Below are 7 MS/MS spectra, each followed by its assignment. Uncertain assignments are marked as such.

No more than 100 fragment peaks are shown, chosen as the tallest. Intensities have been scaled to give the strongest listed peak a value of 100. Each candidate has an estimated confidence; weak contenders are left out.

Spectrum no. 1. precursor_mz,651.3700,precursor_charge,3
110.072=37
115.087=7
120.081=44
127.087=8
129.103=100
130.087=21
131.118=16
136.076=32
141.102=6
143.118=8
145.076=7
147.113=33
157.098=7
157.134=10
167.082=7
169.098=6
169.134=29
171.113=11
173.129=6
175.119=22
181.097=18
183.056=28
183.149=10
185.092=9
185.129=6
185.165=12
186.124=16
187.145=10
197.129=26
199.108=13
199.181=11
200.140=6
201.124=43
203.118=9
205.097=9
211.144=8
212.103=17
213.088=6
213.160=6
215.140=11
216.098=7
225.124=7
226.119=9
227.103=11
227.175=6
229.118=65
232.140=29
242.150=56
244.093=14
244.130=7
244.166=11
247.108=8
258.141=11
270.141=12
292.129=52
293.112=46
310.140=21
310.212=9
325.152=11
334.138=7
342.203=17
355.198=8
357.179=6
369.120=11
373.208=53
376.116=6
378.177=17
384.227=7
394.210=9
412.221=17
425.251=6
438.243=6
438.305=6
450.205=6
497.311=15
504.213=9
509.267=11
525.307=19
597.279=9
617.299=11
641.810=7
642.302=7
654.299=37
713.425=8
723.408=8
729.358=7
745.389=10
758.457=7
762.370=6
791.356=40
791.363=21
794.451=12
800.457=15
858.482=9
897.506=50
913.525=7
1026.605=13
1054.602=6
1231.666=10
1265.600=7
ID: KMEDIKPVLPSGLGIPEK at M+1 (90%)
Share of listed intensity explained: 23%; Bonds covered: 8 of 17; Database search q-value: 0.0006; Neutral mass: 1951.088 Da (M+1 peak)
Identified fragments: y1 at 147.113 | y3 at 373.208 | y7 at 713.425 | y8 at 800.457 | y9 at 897.506 | b4 at 504.213 | b5 at 617.299 | b6 at 745.389 | b9 at 1054.602 | y1-H2O at 129.103 | y1-NH3 at 130.087 | y3-H2O at 355.198 | y5-H2O at 525.307 | b4-NH3^2+ at 244.093 | a9 at 1026.605

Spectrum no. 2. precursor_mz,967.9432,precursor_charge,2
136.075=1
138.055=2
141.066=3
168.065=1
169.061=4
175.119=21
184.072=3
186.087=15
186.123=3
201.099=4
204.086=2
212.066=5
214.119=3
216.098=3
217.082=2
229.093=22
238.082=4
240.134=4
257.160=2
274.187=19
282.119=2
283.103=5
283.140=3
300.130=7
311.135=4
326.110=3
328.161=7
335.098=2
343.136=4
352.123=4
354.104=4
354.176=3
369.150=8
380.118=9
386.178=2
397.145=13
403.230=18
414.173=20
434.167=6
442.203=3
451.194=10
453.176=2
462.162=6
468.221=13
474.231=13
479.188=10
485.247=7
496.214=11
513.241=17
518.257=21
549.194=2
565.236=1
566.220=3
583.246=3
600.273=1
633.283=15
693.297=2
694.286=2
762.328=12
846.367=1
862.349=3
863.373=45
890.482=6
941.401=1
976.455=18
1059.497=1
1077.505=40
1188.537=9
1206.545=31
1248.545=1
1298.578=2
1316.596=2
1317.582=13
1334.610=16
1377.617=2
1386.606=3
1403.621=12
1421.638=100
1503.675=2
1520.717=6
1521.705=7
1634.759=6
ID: ANNNVSQETITEDDEVR at M+1 (99%)
Share of listed intensity explained: 78%; Bonds covered: 15 of 16; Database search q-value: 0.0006; Protein: NCK-interacting protein with SH3 domain isoform X1 (LOC118267140, A0A9R0F3D0); Neutral mass: 1933.872 Da (M+1 peak)
Identified fragments: y1 at 175.119 | y2 at 274.187 | y3 at 403.230 | y4 at 518.257 | y5 at 633.283 | y6 at 762.328 | y7 at 863.373 | y8 at 976.455 | y9 at 1077.505 | y10 at 1206.545 | y11 at 1334.610 | y12 at 1421.638 | y13 at 1520.717 | y14 at 1634.759 | b2 at 186.087 | b3 at 300.130 | b4 at 414.173 | b5 at 513.241 | b6 at 600.273 | y2-NH3 at 257.160 | y9-H2O at 1059.497 | y10-H2O at 1188.537 | y11-H2O at 1316.596 | y11-NH3 at 1317.582 | y12-H2O at 1403.621 | y13-NH3 at 1503.675 | b2-NH3 at 169.061 | b3-H2O at 282.119 | b3-NH3 at 283.103 | b4-NH3 at 397.145 | b5-NH3 at 496.214 | b6-NH3 at 583.246 | b9-NH3 at 941.401 | a4 at 386.178 | a5 at 485.247 | internal-NV-CO at 186.123 | internal-NN-CO at 201.099 | internal-NV at 214.119 | internal-SQ at 216.098 | internal-NN at 229.093 | internal-NNV at 328.161 | internal-NNN at 343.136 | internal-NNNV at 442.203

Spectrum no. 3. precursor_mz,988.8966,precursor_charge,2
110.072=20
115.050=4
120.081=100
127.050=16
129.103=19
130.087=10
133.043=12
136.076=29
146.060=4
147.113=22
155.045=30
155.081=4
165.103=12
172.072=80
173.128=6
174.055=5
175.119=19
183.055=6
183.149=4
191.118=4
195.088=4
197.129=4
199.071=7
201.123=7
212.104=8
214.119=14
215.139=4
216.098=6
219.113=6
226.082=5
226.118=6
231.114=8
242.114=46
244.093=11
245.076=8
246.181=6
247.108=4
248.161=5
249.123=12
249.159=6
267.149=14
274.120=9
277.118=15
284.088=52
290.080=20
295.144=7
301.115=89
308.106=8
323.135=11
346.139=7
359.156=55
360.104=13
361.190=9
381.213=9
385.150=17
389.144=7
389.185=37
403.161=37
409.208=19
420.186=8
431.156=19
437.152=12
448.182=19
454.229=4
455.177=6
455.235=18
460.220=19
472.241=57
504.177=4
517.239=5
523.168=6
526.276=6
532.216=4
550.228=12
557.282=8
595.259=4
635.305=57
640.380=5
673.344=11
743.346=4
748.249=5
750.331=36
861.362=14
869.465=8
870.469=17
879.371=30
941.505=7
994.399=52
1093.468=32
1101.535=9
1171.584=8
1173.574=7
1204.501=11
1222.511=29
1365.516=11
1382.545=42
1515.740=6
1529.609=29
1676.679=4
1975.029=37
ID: GNEFFC(+57.02)EVDEDYIN(-17.03)DK (75%)
Neutral mass: 1975.779 Da
Identified fragments: y1 at 147.113 | y3 at 359.156 | y4 at 472.241 | y5 at 635.305 | y6 at 750.331 | y7 at 879.371 | y8 at 994.399 | y9 at 1093.468 | y10 at 1222.511 | y11 at 1382.545 | y12 at 1529.609 | y13 at 1676.679 | b2 at 172.072 | b3 at 301.115 | b4 at 448.182 | y1-H2O at 129.103 | y1-NH3 at 130.087 | y4-H2O at 454.229 | y7-H2O at 861.362 | y10-H2O at 1204.501 | y11-NH3 at 1365.516 | b2-NH3 at 155.045 | b3-NH3 at 284.088 | b4-NH3 at 431.156 | a4 at 420.186 | internal-NE-CO at 216.098 | internal-NE-H2O at 226.082 | internal-NE at 244.093 | internal-DE at 245.076 | internal-EF-CO at 249.123 | internal-FF-CO at 267.149 | internal-EF at 277.118 | internal-C(+57.02)E at 290.080 | internal-FF at 295.144 | internal-FC(+57.02) at 308.106 | internal-DED at 360.104 | internal-FC(+57.02)E at 437.152 | internal-FFC(+57.02) at 455.177 | internal-C(+57.02)EVD at 504.177 | internal-DEDY at 523.168 | Imm-F at 120.081 | Imm-C(cam) at 133.043 | Imm-Y at 136.076

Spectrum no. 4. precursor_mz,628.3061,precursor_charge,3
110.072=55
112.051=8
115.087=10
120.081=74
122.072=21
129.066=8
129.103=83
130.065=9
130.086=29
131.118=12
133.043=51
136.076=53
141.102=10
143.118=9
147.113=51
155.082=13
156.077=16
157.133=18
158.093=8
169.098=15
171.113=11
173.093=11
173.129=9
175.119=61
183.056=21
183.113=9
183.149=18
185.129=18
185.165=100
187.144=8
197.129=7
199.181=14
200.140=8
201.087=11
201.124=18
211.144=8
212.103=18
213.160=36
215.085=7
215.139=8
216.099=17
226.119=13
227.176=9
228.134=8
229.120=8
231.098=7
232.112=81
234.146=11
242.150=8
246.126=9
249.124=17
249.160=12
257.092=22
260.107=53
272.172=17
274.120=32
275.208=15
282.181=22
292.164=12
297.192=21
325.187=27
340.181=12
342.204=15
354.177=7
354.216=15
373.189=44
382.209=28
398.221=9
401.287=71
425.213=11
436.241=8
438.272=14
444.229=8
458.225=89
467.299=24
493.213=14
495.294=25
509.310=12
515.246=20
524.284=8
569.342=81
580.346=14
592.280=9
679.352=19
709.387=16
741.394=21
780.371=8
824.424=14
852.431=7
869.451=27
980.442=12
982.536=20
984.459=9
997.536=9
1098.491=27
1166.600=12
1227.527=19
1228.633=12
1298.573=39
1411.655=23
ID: VLC(+57.02)VLAENC(+57.02)DEAAYKK (99%)
Precursor mass error: +0.0 ppm; Share of listed intensity explained: 29%; Bonds covered: 13 of 15; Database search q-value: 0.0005; Neutral mass: 1881.896 Da
Identified fragments: y1 at 147.113 | y2 at 275.208 | y3 at 438.272 | y4 at 509.310 | y5 at 580.346 | y6 at 709.387 | y7 at 824.424 | y9 at 1098.491 | y10 at 1227.527 | y11 at 1298.573 | y12 at 1411.655 | b2 at 213.160 | b3 at 373.189 | y1-H2O at 129.103 | y1-NH3 at 130.086 | a2 at 185.165 | internal-C(+57.02)VLA at 444.229 | Imm-C(cam) at 133.043 | Imm-Y at 136.076

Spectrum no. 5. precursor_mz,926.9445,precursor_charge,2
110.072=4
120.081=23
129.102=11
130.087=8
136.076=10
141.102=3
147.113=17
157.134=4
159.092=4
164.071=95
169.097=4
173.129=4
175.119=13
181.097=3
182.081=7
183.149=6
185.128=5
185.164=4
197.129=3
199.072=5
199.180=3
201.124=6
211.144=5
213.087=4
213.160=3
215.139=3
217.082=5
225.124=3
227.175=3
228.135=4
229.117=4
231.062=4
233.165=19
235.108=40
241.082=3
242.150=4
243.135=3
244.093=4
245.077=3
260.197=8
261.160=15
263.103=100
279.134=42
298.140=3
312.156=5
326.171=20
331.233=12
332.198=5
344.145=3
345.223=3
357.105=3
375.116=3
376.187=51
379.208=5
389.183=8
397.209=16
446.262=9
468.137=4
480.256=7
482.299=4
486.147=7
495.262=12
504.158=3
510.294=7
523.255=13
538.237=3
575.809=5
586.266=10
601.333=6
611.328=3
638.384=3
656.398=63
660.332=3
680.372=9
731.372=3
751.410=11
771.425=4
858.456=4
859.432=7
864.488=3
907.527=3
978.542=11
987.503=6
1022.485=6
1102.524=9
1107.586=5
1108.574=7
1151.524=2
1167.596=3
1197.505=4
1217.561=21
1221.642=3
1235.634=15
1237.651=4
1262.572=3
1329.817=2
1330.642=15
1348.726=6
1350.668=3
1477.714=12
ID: (+27.99)-YALFLDDESDPLDALK (85%)
Precursor mass error: -1.8 ppm; Share of listed intensity explained: 69%; Bonds covered: 13 of 15; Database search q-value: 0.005; Neutral mass: 1851.874 Da
Identified fragments: y1 at 147.113 | y2 at 260.197 | y3 at 331.233 | y4 at 446.262 | y6 at 656.398 | y7 at 771.425 | y8 at 858.456 | y9 at 987.503 | y10 at 1102.524 | y11 at 1217.561 | y12 at 1330.642 | y13 at 1477.714 | b2 at 263.103 | b3 at 376.187 | b4 at 523.255 | b10 at 1197.505 | y1-H2O at 129.102 | y1-NH3 at 130.087 | y6-H2O at 638.384 | a1 at 164.071 | a2 at 235.108 | a4 at 495.262 | internal-AL-CO at 157.134 | internal-PL-CO at 183.149 | internal-AL at 185.128 | internal-ES-H2O at 199.072 | internal-LD-CO at 201.124 | internal-PL at 211.144 | internal-DP at 213.087 | internal-ES at 217.082 | internal-LD at 229.117 | internal-DD at 231.062 | internal-LF-CO at 233.165 | internal-DE at 245.077 | internal-LF at 261.160 | internal-DPL at 326.171 | internal-ALF at 332.198 | internal-LDD at 344.145 | internal-PLDA at 397.209 | internal-PLDAL at 510.294 | Imm-F at 120.081 | Imm-Y at 136.076

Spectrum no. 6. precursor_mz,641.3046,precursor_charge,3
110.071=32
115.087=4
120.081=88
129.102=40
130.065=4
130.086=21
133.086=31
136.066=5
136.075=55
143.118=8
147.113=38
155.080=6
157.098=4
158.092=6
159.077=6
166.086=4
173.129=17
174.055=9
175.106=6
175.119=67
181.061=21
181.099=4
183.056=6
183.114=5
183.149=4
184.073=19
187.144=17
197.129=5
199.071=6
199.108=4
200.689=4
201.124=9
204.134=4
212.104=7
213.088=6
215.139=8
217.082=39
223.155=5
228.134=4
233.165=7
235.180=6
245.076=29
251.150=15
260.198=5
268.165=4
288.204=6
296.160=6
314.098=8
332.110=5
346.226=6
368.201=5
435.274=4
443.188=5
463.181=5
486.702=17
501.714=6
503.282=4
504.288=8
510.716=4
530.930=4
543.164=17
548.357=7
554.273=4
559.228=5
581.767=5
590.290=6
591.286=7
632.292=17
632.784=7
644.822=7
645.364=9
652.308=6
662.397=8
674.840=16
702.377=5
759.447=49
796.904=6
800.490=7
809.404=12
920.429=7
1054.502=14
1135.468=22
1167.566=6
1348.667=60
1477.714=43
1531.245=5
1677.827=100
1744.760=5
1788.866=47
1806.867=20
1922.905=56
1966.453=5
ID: unassigned
Neutral mass: 1920.892 Da

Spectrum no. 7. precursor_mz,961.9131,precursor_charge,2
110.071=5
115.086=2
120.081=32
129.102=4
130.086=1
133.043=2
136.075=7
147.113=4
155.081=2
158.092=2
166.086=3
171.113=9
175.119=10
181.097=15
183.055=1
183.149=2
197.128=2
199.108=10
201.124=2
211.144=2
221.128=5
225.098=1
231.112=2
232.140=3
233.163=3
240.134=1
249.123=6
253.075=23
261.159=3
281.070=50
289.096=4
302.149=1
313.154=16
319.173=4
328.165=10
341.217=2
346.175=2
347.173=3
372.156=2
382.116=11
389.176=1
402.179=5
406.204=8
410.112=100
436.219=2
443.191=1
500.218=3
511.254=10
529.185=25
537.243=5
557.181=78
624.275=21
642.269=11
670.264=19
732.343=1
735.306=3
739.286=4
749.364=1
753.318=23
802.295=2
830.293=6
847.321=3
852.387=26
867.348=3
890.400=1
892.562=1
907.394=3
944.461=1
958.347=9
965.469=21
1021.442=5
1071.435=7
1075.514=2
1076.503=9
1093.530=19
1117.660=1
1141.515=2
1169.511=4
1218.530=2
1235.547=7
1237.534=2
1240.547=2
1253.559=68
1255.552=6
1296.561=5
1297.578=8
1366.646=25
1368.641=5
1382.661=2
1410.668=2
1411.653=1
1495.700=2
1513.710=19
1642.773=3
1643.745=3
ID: C(+39.99)HEFIC(+57.02)QLVESMSSGR (75%)
Neutral mass: 1921.812 Da
Identified fragments: y1 at 175.119 | y2 at 232.140 | y3 at 319.173 | y4 at 406.204 | y5 at 537.243 | y6 at 624.275 | y7 at 753.318 | y8 at 852.387 | y9 at 965.469 | y10 at 1093.530 | y11 at 1253.559 | y12 at 1366.646 | y13 at 1513.710 | b2 at 281.070 | b3 at 410.112 | b4 at 557.181 | b5 at 670.264 | b6 at 830.293 | b7 at 958.347 | b8 at 1071.435 | y1-NH3 at 158.092 | y3-NH3 at 302.149 | y4-NH3 at 389.176 | y7-H2O at 735.306 | y10-H2O at 1075.514 | y10-NH3 at 1076.503 | y11-H2O at 1235.547 | y13-H2O at 1495.700 | a2 at 253.075 | a3 at 382.116 | a4 at 529.185 | a5 at 642.269 | a6 at 802.295 | internal-FI-CO at 233.163 | internal-FI at 261.159 | internal-C(+57.02)Q at 289.096 | internal-QLV at 341.217 | internal-IC(+57.02)Q at 402.179 | Imm-H at 110.071 | Imm-F at 120.081 | Imm-C(cam) at 133.043

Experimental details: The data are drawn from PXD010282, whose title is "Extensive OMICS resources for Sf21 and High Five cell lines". Species in the dataset: Spodoptera frugiperda and Trichoplusia ni. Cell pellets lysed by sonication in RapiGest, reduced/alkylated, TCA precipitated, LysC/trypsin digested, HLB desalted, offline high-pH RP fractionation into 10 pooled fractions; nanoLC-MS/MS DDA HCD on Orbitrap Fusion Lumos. Protein cleavage by trypsin. Charge deconvolution was applied to those fragments whose charge was readable.